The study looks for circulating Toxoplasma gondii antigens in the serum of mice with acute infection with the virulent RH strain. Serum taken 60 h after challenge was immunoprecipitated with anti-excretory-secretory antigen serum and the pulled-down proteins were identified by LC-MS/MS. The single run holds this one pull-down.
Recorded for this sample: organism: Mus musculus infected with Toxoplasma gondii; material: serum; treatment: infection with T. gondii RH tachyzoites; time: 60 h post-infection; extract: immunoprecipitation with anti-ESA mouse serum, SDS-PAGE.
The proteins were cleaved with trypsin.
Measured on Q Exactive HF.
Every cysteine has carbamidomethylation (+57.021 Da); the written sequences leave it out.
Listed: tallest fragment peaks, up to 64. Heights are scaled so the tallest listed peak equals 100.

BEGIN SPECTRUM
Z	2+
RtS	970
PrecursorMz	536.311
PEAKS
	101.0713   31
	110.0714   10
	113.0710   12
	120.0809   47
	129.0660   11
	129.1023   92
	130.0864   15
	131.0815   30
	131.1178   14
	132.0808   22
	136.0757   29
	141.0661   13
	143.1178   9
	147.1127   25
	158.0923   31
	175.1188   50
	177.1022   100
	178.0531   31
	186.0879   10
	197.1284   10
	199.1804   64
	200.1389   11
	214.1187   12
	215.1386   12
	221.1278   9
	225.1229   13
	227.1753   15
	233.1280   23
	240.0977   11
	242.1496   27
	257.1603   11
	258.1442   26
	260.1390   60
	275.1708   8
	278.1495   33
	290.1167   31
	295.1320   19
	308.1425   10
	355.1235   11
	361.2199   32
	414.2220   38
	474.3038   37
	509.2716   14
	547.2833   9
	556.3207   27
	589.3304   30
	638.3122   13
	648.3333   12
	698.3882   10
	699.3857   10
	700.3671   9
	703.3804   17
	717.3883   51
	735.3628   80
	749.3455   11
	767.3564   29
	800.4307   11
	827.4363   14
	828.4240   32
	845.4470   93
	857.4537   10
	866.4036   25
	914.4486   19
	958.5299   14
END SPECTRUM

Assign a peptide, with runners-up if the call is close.
IIQQDISVR (0.99)

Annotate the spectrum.
immonium Q 101.07; y1-NH3 158.09; y1 175.12; a2 199.18; b2 227.18; y2-NH3 257.16; y3 361.22; y7-H2O++ 414.22; y4 474.30; y5 589.33; y6-NH3 700.37; y6 717.39; y7-H2O 827.44; y7-NH3 828.42; y7 845.45; y8 958.53